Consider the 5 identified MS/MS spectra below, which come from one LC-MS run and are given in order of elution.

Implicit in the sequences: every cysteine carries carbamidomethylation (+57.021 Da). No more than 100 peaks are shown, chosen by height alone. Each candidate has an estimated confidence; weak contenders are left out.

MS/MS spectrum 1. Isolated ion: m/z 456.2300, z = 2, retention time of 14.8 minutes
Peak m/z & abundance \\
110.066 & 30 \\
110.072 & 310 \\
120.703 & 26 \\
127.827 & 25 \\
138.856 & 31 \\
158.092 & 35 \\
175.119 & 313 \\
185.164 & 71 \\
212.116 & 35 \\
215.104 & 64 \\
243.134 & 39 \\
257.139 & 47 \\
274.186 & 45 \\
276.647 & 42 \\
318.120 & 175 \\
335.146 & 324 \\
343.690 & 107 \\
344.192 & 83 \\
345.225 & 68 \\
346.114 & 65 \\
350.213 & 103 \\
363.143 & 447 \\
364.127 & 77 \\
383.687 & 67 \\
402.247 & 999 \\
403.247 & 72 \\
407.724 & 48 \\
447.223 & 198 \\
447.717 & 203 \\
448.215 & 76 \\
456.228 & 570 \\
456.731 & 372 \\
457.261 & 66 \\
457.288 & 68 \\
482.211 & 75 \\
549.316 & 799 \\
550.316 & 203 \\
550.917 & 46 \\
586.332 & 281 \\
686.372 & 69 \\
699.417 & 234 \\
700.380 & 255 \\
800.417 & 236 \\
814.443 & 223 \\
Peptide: [-17.0265]-QNHFGAVR, 99%
Assigned peaks:
175.12 y1
274.19 y2
345.23 y3
402.25 y4
549.32 y5
686.37 y6
343.69 y6^2+
800.42 y7
363.14 b3
158.09 y1-NH3
346.11 b3-NH3
335.15 a3
447.22 precursor-H2O^2+
447.72 precursor-NH3^2+
456.23 precursor^2+
110.07 immonium H
344.19 y6^2+ iso1
403.25 y4 iso1
448.22 precursor-NH3^2+ iso1
456.73 precursor^2+ iso1
550.32 y5 iso1

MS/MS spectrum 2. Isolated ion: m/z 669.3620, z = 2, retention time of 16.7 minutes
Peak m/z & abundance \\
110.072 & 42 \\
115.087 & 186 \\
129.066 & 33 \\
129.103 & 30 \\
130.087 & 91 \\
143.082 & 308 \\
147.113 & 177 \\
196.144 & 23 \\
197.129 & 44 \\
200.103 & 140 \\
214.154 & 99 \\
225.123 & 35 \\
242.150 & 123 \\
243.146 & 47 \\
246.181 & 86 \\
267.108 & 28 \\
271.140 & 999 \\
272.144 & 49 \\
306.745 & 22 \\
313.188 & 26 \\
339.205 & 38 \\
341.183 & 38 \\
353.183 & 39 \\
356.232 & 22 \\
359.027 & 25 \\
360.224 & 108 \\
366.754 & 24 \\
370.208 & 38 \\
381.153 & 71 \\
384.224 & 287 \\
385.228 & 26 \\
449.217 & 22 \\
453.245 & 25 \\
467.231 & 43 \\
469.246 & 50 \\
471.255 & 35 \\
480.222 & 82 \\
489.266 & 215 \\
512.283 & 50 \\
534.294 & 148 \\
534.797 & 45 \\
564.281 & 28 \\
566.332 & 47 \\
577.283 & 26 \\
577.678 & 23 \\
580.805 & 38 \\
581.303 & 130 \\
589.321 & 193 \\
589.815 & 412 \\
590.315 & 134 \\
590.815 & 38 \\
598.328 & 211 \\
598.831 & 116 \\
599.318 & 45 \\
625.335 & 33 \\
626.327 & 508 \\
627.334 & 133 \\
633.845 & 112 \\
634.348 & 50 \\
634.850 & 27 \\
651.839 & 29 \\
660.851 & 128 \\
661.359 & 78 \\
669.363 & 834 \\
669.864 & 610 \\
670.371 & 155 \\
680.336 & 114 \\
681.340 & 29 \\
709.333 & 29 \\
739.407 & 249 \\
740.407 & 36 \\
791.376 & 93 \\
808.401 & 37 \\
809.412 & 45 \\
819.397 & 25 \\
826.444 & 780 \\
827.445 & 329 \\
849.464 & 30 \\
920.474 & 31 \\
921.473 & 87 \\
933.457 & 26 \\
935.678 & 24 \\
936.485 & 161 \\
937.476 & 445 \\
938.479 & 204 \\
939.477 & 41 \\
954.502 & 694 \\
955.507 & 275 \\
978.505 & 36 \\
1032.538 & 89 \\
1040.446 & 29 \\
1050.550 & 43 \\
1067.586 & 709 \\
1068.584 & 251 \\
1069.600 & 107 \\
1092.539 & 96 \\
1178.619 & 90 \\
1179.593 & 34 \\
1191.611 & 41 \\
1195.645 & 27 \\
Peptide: AAQLQSIHENVK, 99%
Assigned peaks:
147.11 y1
246.18 y2
360.22 y3
489.27 y4
626.33 y5
739.41 y6
370.21 y6^2+
826.44 y7
954.50 y8
1067.59 y9
534.29 y9^2+
1195.65 y10
598.33 y10^2+
633.85 y11^2+
143.08 b2
271.14 b3
384.22 b4
512.28 b5
599.32 b6
849.46 b8
978.51 b9
1092.54 b10
1191.61 b11
129.10 y1-H2O
130.09 y1-NH3
471.26 y4-H2O
809.41 y7-NH3
936.49 y8-H2O
937.48 y8-NH3
469.25 y8-NH3^2+
1050.55 y9-NH3
1178.62 y10-NH3
589.32 y10-H2O^2+
589.82 y10-NH3^2+
625.34 y11-NH3^2+
581.30 b6-H2O
115.09 a2
243.15 a3
356.23 a4
660.85 precursor-NH3^2+
669.36 precursor^2+
200.10 internal-AQ
214.15 internal-QL-CO
242.15 internal-QL
267.11 internal-HE
313.19 internal-AQL
381.15 internal-HEN
480.22 internal-HENV
110.07 immonium H
272.14 b3 iso1
385.23 b4 iso1
534.80 y9^2+ iso1
590.32 y10-NH3^2+ iso1
590.82 y10-NH3^2+ iso2
598.83 y10^2+ iso1
627.33 y5 iso1
634.35 y11^2+ iso1
634.85 y11^2+ iso2
661.36 precursor-NH3^2+ iso1
669.86 precursor^2+ iso1
670.37 precursor^2+ iso2
740.41 y6 iso1
827.45 y7 iso1
938.48 y8-NH3 iso1
939.48 y8-NH3 iso2
955.51 y8 iso1
1068.58 y9 iso1

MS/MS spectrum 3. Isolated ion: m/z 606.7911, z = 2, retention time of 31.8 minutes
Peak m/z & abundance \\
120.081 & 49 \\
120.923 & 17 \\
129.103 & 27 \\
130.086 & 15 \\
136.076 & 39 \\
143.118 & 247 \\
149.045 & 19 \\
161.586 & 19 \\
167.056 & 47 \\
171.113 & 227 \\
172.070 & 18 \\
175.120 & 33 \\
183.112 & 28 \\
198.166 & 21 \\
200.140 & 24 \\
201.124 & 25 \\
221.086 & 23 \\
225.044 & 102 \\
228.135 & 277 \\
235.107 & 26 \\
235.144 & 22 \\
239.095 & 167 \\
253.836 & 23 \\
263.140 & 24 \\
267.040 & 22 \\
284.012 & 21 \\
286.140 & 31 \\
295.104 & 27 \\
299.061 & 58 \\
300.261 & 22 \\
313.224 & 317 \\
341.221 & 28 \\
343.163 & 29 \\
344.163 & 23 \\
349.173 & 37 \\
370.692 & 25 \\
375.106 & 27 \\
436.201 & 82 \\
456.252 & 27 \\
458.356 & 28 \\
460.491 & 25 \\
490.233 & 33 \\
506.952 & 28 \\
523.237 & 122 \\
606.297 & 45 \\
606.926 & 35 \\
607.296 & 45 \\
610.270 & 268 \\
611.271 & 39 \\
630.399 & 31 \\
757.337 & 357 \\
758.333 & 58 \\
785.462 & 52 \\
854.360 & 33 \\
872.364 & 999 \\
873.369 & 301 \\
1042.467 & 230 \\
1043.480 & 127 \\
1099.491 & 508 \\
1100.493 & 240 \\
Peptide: LGGIDFSSSSDK, 99%
Assigned peaks:
349.17 y3
436.20 y4
523.24 y5
610.27 y6
757.34 y7
872.36 y8
1042.47 y10
1099.49 y11
171.11 b2
228.14 b3
341.22 b4
129.10 y1-H2O
130.09 y1-NH3
854.36 y8-H2O
143.12 a2
200.14 a3
313.22 a4
235.11 internal-FS
286.14 internal-GID
343.16 internal-GGID
120.08 immonium F
611.27 y6 iso1
873.37 y8 iso1
1100.49 y11 iso1

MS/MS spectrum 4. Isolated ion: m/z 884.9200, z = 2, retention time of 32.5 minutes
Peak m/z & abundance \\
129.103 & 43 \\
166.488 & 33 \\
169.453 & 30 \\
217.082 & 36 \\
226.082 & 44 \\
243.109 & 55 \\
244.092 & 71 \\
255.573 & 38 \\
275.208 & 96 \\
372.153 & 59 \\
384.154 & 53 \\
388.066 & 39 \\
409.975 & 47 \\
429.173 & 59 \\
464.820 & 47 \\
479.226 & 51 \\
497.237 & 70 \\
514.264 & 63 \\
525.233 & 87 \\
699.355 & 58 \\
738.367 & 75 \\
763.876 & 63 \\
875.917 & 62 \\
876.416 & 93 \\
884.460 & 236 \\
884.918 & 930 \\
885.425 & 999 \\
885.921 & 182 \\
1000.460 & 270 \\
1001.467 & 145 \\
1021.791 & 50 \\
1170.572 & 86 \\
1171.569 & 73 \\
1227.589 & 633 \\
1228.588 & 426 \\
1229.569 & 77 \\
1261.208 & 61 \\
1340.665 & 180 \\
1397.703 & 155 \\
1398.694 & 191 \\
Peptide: AGNEGLGGIDFSSSSDKK, 90%
Assigned peaks:
275.21 y2
738.37 y7
1000.46 y9
1170.57 y11
1227.59 y12
1340.67 y13
1397.70 y14
699.36 y14^2+
763.88 y15^2+
243.11 b3
372.15 b4
429.17 b5
129.10 y1-H2O
226.08 b3-NH3
525.23 b6-NH3
875.92 precursor-H2O^2+
876.42 precursor-NH3^2+
884.92 precursor^2+
244.09 internal-NE
885.43 precursor^2+ iso1
885.92 precursor^2+ iso2
1001.47 y9 iso1
1171.57 y11 iso1
1228.59 y12 iso1
1398.69 y14 iso1

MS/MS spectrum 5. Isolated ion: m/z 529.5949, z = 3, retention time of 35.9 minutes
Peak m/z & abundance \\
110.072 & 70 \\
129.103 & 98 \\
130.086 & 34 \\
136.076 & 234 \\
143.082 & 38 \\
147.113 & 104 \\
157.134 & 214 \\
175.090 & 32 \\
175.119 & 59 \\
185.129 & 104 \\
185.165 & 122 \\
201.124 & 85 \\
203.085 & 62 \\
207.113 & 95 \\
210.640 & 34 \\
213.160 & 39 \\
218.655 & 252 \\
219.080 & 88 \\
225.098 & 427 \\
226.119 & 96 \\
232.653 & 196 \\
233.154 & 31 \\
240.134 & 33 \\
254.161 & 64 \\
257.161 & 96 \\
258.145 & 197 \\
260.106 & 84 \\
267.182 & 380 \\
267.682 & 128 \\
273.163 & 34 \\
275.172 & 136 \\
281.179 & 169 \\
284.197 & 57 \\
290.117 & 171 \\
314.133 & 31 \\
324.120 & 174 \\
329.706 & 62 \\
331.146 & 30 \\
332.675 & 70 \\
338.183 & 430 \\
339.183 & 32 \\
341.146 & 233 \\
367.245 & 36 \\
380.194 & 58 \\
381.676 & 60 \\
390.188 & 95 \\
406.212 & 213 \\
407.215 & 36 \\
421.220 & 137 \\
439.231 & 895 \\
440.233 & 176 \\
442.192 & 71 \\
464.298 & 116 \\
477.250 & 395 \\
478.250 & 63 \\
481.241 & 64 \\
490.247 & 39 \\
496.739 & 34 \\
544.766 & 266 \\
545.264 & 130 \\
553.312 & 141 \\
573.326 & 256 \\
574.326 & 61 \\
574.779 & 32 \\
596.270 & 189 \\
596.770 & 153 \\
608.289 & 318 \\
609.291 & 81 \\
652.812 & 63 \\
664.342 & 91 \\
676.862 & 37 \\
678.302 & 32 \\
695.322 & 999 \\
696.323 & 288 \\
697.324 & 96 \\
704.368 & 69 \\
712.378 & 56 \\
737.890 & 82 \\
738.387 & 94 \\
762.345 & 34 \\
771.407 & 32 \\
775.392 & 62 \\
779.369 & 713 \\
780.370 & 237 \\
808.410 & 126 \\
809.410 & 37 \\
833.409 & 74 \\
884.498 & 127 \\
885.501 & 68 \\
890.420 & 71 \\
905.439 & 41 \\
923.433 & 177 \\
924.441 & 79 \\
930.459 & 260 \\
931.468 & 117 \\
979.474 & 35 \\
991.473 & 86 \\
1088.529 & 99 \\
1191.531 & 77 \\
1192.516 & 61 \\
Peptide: SHITPQDLSMAMQK, 99%
Assigned peaks:
147.11 y1
275.17 y2
406.21 y3
477.25 y4
608.29 y5
695.32 y6
808.41 y7
923.43 y8
574.78 y10^2+
225.10 b2
338.18 b3
439.23 b4
664.34 b6
332.68 b6^2+
779.37 b7
390.19 b7^2+
490.25 b9^2+
129.10 y1-H2O
130.09 y1-NH3
257.16 y2-H2O
258.15 y2-NH3
678.30 y6-NH3
421.22 b4-H2O
762.35 b7-NH3
381.68 b7-NH3^2+
481.24 b9-H2O^2+
175.09 internal-MA-CO
201.12 internal-LS
203.09 internal-MA
219.08 internal-SM
226.12 internal-PQ
260.11 internal-MQ
290.12 internal-SMA
331.15 internal-AMQ
341.15 internal-PQD
442.19 internal-TPQD
110.07 immonium H
339.18 b3 iso1
407.22 y3 iso1
440.23 b4 iso1
478.25 y4 iso1
609.29 y5 iso1
696.32 y6 iso1
697.32 y6 iso2
780.37 b7 iso1
809.41 y7 iso1
924.44 y8 iso1

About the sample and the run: The sample comes from Homo sapiens. The fragments were produced by HCD.